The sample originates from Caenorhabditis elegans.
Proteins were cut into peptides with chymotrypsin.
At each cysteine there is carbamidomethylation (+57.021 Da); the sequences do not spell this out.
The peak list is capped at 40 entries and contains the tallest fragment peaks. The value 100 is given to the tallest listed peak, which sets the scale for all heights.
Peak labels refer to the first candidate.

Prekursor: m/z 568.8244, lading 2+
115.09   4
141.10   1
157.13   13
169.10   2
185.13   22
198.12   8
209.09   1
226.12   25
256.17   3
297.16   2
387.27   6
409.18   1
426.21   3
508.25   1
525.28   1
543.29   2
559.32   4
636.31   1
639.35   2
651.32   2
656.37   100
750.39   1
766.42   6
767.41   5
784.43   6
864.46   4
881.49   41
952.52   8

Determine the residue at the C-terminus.
L/I (leucine or isoleucine).

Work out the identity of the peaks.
[(656.37, "y6"), (881.49, "y8"), (226.12, "int. PQ"), (185.13, "b2"), (157.13, "a2"), (952.52, "y9"), (198.12, "int. PQ-CO"), (387.27, "y3"), (766.42, "y7-H2O"), (784.43, "y7"), (767.41, "y7-NH3"), (864.46, "y8-NH3"), (559.32, "y5"), (256.17, "b3"), (426.21, "int. PGDR"), (639.35, "y6-NH3"), (297.16, "int. APQ"), (169.10, "int. AP"), (651.32, "int. PQPGDR"), (141.10, "int. AP-CO"), (525.28, "int. PGDRV")]

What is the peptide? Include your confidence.
ALAPQPGDRVL (confidence 0.99)

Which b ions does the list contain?
b2 and b3.

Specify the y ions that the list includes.
y3, y5, y6, y7, y8 and y9.

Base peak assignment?
The peak at m/z 656.37 is y6: the last 6 residues (PGDRVL), charge 1+.